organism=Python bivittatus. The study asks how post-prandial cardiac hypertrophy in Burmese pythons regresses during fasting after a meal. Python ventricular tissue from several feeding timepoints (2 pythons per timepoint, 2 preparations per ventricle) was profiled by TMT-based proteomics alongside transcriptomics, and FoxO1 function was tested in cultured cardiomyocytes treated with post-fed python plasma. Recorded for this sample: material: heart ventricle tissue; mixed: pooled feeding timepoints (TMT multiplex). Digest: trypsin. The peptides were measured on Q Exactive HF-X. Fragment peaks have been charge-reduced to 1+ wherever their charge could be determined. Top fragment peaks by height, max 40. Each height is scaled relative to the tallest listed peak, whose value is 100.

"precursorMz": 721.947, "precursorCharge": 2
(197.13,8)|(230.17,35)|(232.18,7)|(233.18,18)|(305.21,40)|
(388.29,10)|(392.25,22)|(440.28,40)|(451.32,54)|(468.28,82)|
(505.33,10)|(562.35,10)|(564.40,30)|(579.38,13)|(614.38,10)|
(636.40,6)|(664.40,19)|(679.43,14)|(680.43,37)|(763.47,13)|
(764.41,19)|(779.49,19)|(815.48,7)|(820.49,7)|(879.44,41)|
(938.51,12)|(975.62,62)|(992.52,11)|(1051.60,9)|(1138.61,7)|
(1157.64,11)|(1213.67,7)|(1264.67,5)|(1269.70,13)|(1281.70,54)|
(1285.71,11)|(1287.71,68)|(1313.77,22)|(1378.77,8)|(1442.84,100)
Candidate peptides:
1. (+304.21)-YPVVTQK(+304.21), probability 99%
PTMs: a TMTpro tag on the N-terminus and a TMTpro tag on K7
Formula: C55[13C]14H113N11[15N]4O17
Explained intensity: 41%
Order not fixed by the main ion series: P2-V3
Fragment assignments: [(305.21, "tag ion"), (440.28, "a(1)"), (451.32, "y(1)"), (468.28, "b(1)"), (562.35, "y(2)-NH3"), (579.38, "y(2)"), (636.40, "a(3)"), (664.40, "b(3)"), (680.43, "y(3)"), (763.47, "b(4)"), (779.49, "y(4)"), (975.62, "y(6)")]